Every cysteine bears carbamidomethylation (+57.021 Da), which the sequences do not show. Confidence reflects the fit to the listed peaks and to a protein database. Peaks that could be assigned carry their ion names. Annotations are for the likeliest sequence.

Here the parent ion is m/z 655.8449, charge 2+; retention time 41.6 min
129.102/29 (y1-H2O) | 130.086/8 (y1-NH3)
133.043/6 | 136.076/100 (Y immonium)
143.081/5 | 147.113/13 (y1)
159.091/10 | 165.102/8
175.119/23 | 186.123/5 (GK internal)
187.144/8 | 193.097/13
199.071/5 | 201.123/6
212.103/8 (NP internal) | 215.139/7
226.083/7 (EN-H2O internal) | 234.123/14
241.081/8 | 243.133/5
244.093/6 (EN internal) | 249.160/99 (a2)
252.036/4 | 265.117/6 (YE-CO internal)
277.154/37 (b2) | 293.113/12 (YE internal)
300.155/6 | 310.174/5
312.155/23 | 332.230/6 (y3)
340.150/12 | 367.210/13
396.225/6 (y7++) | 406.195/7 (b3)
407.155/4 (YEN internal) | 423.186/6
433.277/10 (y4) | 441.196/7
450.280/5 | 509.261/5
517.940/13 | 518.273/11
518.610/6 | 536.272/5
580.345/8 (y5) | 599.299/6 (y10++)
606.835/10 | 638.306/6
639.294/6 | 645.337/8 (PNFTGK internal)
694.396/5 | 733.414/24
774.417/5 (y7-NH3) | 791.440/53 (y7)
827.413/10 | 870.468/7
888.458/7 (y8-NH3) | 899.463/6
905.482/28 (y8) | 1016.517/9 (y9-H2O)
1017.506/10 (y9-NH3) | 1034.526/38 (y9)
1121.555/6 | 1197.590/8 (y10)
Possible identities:
1. LYENPNFTGKK | 0.99
Molecular formula: C60H91N15O18
Calculated monoisotopic mass: 1309.6667 Da
Share of listed intensity explained: 63%
Cleavages seen: 8 of 10
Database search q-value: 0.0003
From protein: Beta-crystallin B2 (CRYBB2, P43320)
Organism: Homo sapiens
Peptide ends: one end was not made by the enzyme
Stretches of unproven order: P5-N6, G9-K10

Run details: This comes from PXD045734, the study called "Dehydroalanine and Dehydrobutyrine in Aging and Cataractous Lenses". Sample origin: Homo sapiens. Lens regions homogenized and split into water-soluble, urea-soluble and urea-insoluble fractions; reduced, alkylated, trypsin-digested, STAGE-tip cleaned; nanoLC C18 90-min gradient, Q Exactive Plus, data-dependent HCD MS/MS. Conditions of this sample: material: lens fiber cells; extract: urea-insoluble fraction; lens region: cortex. Protease for the digest: trypsin. Dissociation method: HCD.